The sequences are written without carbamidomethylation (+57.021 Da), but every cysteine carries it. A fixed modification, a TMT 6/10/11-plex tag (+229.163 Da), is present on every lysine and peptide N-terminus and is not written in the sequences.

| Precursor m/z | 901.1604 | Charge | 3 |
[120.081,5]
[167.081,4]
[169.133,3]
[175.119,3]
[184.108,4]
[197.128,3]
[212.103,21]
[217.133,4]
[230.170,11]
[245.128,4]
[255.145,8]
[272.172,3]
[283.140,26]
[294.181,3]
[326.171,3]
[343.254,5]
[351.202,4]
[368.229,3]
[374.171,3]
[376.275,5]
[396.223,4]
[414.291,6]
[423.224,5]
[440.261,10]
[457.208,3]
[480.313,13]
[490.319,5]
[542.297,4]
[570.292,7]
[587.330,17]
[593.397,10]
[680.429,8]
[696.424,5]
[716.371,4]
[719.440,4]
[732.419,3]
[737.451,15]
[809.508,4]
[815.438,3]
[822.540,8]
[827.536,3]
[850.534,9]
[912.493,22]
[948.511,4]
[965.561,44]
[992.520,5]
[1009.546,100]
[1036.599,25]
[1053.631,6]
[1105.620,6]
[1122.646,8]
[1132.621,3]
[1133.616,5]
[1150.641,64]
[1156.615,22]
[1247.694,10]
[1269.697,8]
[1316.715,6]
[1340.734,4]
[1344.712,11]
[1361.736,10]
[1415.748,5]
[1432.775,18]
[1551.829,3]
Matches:
1. LHLSGIDANPNALFPPVEFPAPR | 99%
Theoretical neutral mass: 2700.4591 Da
Mass error: +0.1 ppm
Source protein: Fatty acid synthase (FASN, P49327)
Protein's organism: Homo sapiens
Residues the ladder does not order: P20-A21
Peak assignments: {"120.081": "imm(F)", "169.133": "internal-PV-CO", "175.119": "y1", "184.108": "internal-NP-CO", "197.128": "internal-PV", "212.103": "internal-NP", "217.133": "internal-FP-CO", "230.170": "intact tag", "245.128": "internal-FP", "255.145": "y2-NH3", "272.172": "y2", "283.140": "internal-ANP", "294.181": "internal-PPV", "326.171": "internal-PVE", "343.254": "b1", "374.171": "internal-EFP", "396.223": "internal-PNAL", "423.224": "internal-PPVE", "440.261": "y4", "480.313": "b2", "570.292": "internal-PPVEF", "587.330": "y5", "593.397": "b3", "680.429": "b4", "716.371": "y6", "719.440": "b5-H2O", "737.451": "b5", "815.438": "y7", "822.540": "a6", "850.534": "b6", "912.493": "y8", "965.561": "b7", "992.520": "y9-NH3", "1009.546": "y9", "1036.599": "b8", "1122.646": "a9", "1132.621": "b9-H2O", "1133.616": "b9-NH3", "1150.641": "b9", "1156.615": "y10", "1247.694": "b10", "1269.697": "y11", "1340.734": "y12", "1344.712": "b11-NH3", "1361.736": "b11", "1415.748": "b12-NH3", "1432.775": "b12", "1551.829": "y14"}

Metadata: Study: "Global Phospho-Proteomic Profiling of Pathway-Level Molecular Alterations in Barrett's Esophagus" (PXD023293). Source species: Homo sapiens. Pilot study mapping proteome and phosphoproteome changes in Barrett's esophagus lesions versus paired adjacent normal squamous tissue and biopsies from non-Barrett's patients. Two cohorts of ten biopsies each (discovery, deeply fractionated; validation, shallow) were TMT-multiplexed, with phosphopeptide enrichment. Experimental condition: material: esophageal biopsy; multiplexed: Barrett's esophagus, paired adjacent normal and non-Barrett's control biopsies. Digestion protease: trypsin. Acquisition instrument: Q Exactive HF-X. Fragment peaks have been charge-reduced to 1+ wherever their charge could be determined.